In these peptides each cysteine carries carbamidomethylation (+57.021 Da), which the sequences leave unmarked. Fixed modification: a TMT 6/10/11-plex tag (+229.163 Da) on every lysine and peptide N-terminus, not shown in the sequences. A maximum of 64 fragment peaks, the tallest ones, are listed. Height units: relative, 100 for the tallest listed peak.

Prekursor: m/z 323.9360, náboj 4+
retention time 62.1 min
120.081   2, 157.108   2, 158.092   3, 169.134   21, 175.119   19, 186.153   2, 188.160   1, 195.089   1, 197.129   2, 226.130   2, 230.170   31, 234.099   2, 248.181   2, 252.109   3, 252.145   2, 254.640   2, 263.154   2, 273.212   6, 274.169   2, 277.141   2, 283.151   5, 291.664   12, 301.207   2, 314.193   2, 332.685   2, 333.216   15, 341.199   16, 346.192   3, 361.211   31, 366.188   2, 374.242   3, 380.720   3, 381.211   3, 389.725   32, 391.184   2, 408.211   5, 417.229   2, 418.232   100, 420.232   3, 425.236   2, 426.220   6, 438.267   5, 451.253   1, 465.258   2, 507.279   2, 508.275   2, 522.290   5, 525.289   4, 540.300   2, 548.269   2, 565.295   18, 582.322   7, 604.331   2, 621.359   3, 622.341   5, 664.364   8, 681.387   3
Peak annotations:
175.119 y1
263.154 y4++
582.322 y5
291.664 y5++
681.387 y6
341.199 y6++
389.725 y7++
361.211 b1
418.232 b2
157.108 y1-H2O
158.092 y1-NH3
314.193 y2-NH3
451.253 y3-NH3
226.130 y3-NH3++
508.275 y4-NH3
254.640 y4-NH3++
565.295 y5-NH3
283.151 y5-NH3++
664.364 y6-NH3
332.685 y6-NH3++
381.211 y7-NH3++
333.216 a1
169.134 PV-CO internal
195.089 GH internal
197.129 PV internal
252.109 GGH internal
408.211 GGHR internal
604.331 PVGGHR internal
230.170 cleaved tag
Peptide: MGPPVGGHRR (0.99)
Monoisotopic mass: 1291.7134 Da
Error: +1.1 ppm
Explained intensity: 82%
Species: Homo sapiens
Measured neutral mass: 1291.715 Da
Residues whose order the peaks leave open: G7-R9

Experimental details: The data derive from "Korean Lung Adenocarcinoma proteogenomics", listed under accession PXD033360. Organism: Homo sapiens. Peptides were generated by digestion with trypsin. Fragmentation: HCD; instrument: Q Exactive.